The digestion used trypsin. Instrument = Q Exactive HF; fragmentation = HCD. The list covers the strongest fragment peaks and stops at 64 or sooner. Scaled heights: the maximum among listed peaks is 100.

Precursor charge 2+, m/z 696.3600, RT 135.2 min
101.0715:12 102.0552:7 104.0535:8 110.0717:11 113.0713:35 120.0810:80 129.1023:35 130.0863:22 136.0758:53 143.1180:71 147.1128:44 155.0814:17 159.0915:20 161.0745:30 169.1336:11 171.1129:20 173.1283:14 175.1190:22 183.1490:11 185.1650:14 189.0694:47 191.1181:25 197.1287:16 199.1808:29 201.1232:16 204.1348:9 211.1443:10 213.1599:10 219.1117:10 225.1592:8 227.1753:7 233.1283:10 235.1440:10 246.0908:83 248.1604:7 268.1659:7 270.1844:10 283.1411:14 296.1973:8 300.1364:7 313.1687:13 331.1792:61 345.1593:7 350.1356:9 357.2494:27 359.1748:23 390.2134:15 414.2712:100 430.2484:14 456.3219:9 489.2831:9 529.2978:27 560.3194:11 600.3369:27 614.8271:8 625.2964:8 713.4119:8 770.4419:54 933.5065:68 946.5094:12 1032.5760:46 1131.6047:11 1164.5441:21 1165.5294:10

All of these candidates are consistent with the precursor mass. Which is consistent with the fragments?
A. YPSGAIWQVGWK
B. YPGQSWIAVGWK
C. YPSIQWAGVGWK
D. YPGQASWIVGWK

Answer: B
How many b and y ions match? 5 for A, 8 for B, 5 for C and 6 for D.

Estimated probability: 99%
Assignments:
imm. Y	136.0758
y1	147.1128
y1-H2O	129.1023
y1-NH3	130.0863
imm. W	159.0915
y3	390.2134
y7 2+	430.2484
y8	946.5094
imm. Q	101.0715
y10	1131.6047
y5	560.3194
a2	233.1283
y4	489.2831
y11 2+	614.8271
b3-H2O	300.1364
Probable co-eluting peptide: GMGIVYGLADGPLK, 2+, precursor 695.87. Ions: b2 189.0694, b3 246.0908, y3 357.2494, b4 359.1748, y4 414.2712, y5 529.2978, y6 600.3369, y8 770.4419, y9 933.5065, y10 1032.5760